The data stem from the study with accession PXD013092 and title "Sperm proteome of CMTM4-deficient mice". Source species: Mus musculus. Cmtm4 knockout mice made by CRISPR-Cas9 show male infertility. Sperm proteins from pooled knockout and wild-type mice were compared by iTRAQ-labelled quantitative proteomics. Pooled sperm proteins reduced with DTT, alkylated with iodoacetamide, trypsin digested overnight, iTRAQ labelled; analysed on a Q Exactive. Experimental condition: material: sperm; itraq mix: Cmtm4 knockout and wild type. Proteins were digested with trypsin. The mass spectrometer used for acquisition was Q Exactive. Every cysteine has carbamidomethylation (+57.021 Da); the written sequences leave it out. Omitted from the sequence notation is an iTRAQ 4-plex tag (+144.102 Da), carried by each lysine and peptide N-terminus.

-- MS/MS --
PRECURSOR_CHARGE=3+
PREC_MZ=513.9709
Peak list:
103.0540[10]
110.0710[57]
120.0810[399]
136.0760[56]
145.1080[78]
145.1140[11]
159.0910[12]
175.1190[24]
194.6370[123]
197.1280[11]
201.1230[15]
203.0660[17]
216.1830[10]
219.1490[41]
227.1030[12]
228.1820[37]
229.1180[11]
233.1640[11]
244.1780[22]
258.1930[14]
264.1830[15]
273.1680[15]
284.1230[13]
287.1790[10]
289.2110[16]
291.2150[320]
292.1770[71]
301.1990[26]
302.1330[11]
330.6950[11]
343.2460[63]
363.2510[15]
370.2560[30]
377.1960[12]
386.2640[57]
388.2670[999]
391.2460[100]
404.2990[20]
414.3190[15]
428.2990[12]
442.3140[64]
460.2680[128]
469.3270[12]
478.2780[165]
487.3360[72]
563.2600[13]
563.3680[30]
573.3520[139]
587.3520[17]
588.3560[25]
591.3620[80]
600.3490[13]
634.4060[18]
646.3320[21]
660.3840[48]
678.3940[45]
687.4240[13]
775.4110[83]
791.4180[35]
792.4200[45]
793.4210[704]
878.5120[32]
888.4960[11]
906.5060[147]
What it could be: {"FVSISDLFVPK": "secure"}
Modified residues: only the fixed ones
Precursor mass error: -2.8 ppm
Intensity explained: 82%
Backbone bonds with an ion: 10 of 10
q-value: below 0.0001
Protein: Rab GDP dissociation inhibitor beta (Gdi2, Q61598)
Location: 380-390
Protein's organism: Mus musculus
Residues whose order the peaks leave open: none
Ions assigned: {"120.08": "immonium F", "145.11": "intact tag", "194.64": "y_2++", "197.13": "VP internal", "201.12": "SI internal", "203.07": "SD internal", "229.12": "DL internal", "264.18": "a_1", "291.22": "y_1", "292.18": "b_1", "363.25": "a_2", "370.26": "y_2-H2O", "388.27": "y_2", "391.25": "b_2", "460.27": "b_3-H2O", "469.33": "y_3-H2O", "478.28": "b_3", "487.34": "y_3", "563.37": "a_4", "573.35": "b_4-H2O", "591.36": "b_4", "634.41": "y_4", "660.38": "b_5-H2O", "678.39": "b_5", "775.41": "b_6-H2O", "793.42": "b_6", "878.51": "a_7", "888.50": "b_7-H2O", "906.51": "b_7"}